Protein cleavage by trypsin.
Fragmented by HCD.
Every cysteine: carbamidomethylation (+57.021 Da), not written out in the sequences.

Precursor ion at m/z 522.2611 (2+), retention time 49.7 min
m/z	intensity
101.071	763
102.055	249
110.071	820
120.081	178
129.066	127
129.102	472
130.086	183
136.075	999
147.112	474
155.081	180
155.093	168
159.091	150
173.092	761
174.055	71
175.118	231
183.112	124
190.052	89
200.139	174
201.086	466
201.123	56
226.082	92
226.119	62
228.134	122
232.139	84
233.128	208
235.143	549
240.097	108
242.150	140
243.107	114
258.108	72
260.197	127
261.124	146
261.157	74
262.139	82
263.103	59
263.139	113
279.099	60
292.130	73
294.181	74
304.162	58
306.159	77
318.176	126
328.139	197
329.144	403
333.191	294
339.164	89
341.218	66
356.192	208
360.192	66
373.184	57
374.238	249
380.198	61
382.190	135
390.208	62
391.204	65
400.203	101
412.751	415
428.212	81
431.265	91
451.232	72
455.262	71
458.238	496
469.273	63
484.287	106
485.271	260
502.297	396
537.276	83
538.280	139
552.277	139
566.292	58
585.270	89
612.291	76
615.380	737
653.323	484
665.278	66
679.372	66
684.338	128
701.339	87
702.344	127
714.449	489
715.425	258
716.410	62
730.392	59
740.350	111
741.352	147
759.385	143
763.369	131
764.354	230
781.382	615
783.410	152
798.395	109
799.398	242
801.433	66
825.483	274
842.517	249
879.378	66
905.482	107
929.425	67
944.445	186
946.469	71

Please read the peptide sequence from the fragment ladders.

At charge 2+, a precursor m/z of 522.2611 gives a neutral mass of 1042.508 Da.

Beginning at water plus a proton (19.018), read the y ions from the C-terminus:
y1 175.118: +156.100 = R
y2 304.162: +129.044 = E
y3 451.232: +147.070 = F
y4 552.277: +101.045 = T
y5 653.323: +101.046 = T
y6 781.382: +128.059 = Q
y7 944.445: +163.063 = Y
Last y ion to MH+: 99.07 = V

For the matched peptide, VYQTTFER, the calculated mass is 1042.508 Da.

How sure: firm
Peak assignments:
m/z 175.118: y1
m/z 304.162: y2
m/z 451.232: y3
m/z 552.277: y4
m/z 653.323: y5
m/z 781.382: y6
m/z 944.445: y7
m/z 263.139: b2
m/z 763.369: y6-H2O
m/z 764.354: y6-NH3
m/z 382.190: y6-H2O^2+
m/z 373.184: b3-H2O
m/z 235.143: a2
m/z 101.071: imm Q
m/z 102.055: imm E
m/z 120.081: imm F
m/z 136.075: imm Y